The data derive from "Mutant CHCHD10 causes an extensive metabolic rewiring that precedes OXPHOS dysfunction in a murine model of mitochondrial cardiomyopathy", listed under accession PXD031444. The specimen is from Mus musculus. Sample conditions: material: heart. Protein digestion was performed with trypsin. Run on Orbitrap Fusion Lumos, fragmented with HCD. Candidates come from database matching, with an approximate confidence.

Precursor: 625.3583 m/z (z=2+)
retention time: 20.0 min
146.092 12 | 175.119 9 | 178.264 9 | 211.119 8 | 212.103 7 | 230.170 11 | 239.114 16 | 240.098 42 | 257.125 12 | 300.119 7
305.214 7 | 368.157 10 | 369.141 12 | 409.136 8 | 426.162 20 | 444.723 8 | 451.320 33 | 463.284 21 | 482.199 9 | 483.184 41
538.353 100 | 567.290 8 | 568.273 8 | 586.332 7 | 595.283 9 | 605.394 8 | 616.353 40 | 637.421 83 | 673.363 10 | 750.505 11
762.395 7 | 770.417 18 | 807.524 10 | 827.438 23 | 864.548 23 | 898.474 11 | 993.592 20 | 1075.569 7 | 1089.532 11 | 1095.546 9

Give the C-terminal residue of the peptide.
Lysine (K)

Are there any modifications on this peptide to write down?
Yes, this peptide has a TMTpro tag on K9.

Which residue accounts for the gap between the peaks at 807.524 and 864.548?
The gap is 57.024, which matches glycine (G), residue mass 57.021.

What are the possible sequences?
QQEGGIVSK(tmtpro)
Reliability: firm, 99%

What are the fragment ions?
451.320 is y1; 538.353 is y2; 637.421 is y3; 750.505 is y4; 807.524 is y5; 864.548 is y6; 993.592 is y7; 257.125 is b2; 239.114 is b2-H2O; 240.098 is b2-NH3; 368.157 is b3-H2O; 369.141 is b3-NH3; 426.162 is b4-NH3; 482.199 is b5-H2O; 483.184 is b5-NH3; 595.283 is b6-H2O; 616.353 is precursor-H2O++; 305.214 is cleaved tag

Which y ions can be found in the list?
y1, y2, y3, y4, y5, y6 and y7.

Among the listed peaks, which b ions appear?
b2.

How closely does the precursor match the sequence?
Theoretical m/z = 625.3572, thus error = +1.8 ppm.

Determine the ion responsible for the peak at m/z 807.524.
Peak m/z 807.524 -> y5: the last 5 residues (GIVSK), charge 1+.